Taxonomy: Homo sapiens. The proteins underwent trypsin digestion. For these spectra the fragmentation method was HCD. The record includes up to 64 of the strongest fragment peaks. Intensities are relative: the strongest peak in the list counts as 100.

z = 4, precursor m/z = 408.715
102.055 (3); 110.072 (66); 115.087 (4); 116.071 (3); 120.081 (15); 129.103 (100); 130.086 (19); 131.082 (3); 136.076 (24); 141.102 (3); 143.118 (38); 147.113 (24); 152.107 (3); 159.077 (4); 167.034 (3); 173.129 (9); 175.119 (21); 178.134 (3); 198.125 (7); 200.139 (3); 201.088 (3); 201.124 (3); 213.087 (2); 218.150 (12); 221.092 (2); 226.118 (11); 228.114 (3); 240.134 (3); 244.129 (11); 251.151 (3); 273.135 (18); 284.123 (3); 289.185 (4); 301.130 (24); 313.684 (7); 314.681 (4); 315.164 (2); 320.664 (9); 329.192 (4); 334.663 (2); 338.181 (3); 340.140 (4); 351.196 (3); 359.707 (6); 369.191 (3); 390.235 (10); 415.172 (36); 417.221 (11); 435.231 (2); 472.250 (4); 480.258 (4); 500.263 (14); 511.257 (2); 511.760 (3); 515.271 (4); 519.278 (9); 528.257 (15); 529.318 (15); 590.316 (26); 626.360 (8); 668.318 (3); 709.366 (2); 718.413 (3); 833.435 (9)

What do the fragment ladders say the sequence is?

The precursor appears at m/z 408.715 with charge 4+; its neutral mass is 1630.831 Da.

y ladder, starting at 19.018 for water plus a proton, read from the C-terminus:
y1 147.113: +128.095 = K
y2 218.150: +71.037 = A
y3 289.185: +71.035 = A
y4 390.235: +101.050 = T
y5 519.278: +129.043 = E
y6 590.316: +71.038 = A
y7 718.413: +128.097 = K
y8 833.435: +115.022 = possibly D
MH+ - last y ion: 798.40 = residues left unassigned

b ions, from the N-terminus, starting at a proton (1.007):
b2 301.130: +300.123 = a gap, perhaps H + Y, or N + W
b(n) 415.172: +114.042 = possibly N, or G + G
b(n) 528.257: +113.085 = L/I

The complement of y 833.435 lies 271.15 from b 528.257: residues left unassigned

Sequence with mass gaps: [300.123][114.042]L[271.15][115.022]KAETAAK. Each L may be isoleucine.

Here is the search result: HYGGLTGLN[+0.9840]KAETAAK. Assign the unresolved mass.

HY accounts for the 300.123 gap (calc. 300.122).
GG accounts for the 114.042 gap (calc. 114.043).
TGL accounts for the 271.15 gap (calc. 271.153).
N[+0.9840] accounts for the 115.022 gap (calc. 115.027).
The peptide's calculated mass is 1630.831 Da.

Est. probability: 99%
Fragment ions: [(147.11, "y1"), (218.15, "y2"), (289.19, "y3"), (390.24, "y4"), (519.28, "y5"), (590.32, "y6"), (718.41, "y7"), (359.71, "y7(2+)"), (833.44, "y8"), (417.22, "y8(2+)"), (301.13, "b2"), (415.17, "b4"), (528.26, "b5"), (129.10, "y1-H2O"), (130.09, "y1-NH3"), (200.14, "y2-H2O"), (201.12, "y2-NH3"), (351.20, "y7-NH3(2+)"), (340.14, "b3-H2O"), (668.32, "b7-H2O"), (334.66, "b7-H2O(2+)"), (273.14, "a2"), (500.26, "a5"), (131.08, "internal TG-CO"), (159.08, "internal TG"), (201.09, "internal AE"), (221.09, "internal YG"), (244.13, "internal N[+0.9840]K"), (315.16, "internal N[+0.9840]KA"), (102.06, "immonium E"), (110.07, "immonium H"), (136.08, "immonium Y")]